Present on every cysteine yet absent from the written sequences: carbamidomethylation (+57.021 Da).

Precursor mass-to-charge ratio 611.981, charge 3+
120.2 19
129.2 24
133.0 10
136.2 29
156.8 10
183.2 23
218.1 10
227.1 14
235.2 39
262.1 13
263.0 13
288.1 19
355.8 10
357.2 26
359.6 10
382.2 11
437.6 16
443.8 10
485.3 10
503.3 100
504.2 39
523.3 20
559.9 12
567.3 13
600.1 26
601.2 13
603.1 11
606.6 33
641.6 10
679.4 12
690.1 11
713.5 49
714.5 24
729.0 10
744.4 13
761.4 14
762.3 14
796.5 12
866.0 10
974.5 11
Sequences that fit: {"YVLANEAVTCPIPGMAK": "secure"}
PTMs: only the fixed ones; Theoretical neutral mass: 1832.9165 Da; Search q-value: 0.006; Neutral mass: 1832.921 Da; Order not fixed by the main ion series: Y1-A7, P11-I12, P13-M15, A16-K17
Fragment ions: imm Y = 136.2; y2 = 218.1; a2 = 235.2; y7^2 = 357.2; y8^2 = 437.6; y5-H2O = 485.3; y5 = 503.3; y5 isotope = 504.2; y7 = 713.5; y7 isotope = 714.5; b7-NH3 = 744.4; b7 = 761.4; y9 = 974.5

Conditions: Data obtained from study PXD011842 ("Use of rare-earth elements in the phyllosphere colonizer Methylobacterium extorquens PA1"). This one is from Methylorubrum extorquens PA1. Sample conditions: strain: PA1; material: bacterial cells; setting: in planta (Arabidopsis thaliana phyllosphere). The proteins had been digested by trypsin. Mass spectrometer Orbitrap Fusion, fragmentation HCD. The fragment scans are low resolution (about ±0.5 m/z).